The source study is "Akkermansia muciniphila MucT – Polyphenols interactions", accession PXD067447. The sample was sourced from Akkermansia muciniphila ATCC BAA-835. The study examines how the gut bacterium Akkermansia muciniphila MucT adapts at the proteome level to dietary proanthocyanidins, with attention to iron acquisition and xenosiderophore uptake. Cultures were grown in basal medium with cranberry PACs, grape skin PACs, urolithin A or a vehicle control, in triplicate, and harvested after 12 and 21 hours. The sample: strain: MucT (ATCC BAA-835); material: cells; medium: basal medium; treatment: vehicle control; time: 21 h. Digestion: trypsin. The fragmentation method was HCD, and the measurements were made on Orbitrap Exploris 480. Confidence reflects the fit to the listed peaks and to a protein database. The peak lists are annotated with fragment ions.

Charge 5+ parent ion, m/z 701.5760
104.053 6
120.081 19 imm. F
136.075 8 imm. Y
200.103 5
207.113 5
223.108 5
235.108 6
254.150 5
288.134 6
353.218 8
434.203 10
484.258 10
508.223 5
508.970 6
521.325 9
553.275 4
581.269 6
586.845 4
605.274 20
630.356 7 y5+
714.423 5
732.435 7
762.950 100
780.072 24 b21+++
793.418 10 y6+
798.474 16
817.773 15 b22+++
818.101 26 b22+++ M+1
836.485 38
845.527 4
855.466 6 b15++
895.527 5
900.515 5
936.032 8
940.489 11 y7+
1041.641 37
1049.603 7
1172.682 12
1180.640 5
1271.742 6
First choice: IARETTGTRSEELKHILSGEEIIFYQDLVR 60%; else another sequence or form 40%
Precursor neutral mass: 3502.844 Da
Apparently also in the isolation window: KLTGGLDLPPGMGF (2+, m/z 701.88): y2+ 223.108, y5+ 508.223, y6+ 605.274, b8+ 798.474, b9+ 895.527, b11+ 1049.603, b12+ 1180.640